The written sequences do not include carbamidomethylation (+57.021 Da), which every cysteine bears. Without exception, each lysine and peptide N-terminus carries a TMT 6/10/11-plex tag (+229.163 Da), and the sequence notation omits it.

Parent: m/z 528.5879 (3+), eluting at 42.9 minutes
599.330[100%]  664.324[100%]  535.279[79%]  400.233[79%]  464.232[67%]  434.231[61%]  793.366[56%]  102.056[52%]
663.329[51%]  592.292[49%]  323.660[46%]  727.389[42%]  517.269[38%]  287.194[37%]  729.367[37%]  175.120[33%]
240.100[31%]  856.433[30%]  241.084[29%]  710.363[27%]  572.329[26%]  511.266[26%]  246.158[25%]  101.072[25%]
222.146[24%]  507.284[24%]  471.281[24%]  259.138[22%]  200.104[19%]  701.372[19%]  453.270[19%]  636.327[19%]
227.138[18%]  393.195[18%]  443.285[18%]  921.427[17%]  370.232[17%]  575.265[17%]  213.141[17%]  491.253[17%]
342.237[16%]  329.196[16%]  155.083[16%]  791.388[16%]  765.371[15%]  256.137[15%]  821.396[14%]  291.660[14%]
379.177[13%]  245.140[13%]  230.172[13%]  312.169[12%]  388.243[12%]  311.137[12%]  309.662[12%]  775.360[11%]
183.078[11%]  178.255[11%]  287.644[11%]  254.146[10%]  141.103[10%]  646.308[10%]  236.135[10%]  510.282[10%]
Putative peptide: GM[Oxidation]TEEQAQAM[Oxidation]AR
Probability correct: 0.99
Modifications: oxidation on M2 and oxidation on M10
Error: +8.6 ppm
Bonds covered: 11 of 11
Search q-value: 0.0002
From protein: Putative aminopeptidase (Dhaf_2391, B8FTI6)
Species: Desulfitobacterium hafniense
Observed mass: 1582.742 Da
Order not shown by the fragments: none
Interpreted peaks: 175.120: y1 | 246.158: y2 | 393.195: y3 | 464.232: y4 | 592.292: y5 | 663.329: y6 | 791.388: y7 | 287.194: b1 | 434.231: b2 | 535.279: b3 | 664.324: b4 | 793.366: b5 | 921.427: b6 | 329.196: y3-CH4SO | 400.233: y4-CH4SO | 575.265: y5-NH3 | 599.330: y6-CH4SO | 727.389: y7-CH4SO | 856.433: y8-CH4SO | 370.232: b2-CH4SO | 471.281: b3-CH4SO | 517.269: b3-H2O | 646.308: b4-H2O | 729.367: b5-CH4SO | 775.360: b5-H2O | 507.284: a3 | 636.327: a4 | 765.371: a5 | 200.104: int. QA | 101.072: Q immonium | 102.056: E immonium | 230.172: cleaved tag

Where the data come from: The biological material was derived from Desulfitobacterium hafniense DCB-2. Experimental condition: strain: DCB-2; material: cells; extract: OFF-Gel peptide fraction; fraction: 01. Cleavage enzyme: trypsin. Precursors were fragmented using HCD; instrument: Orbitrap Fusion Lumos.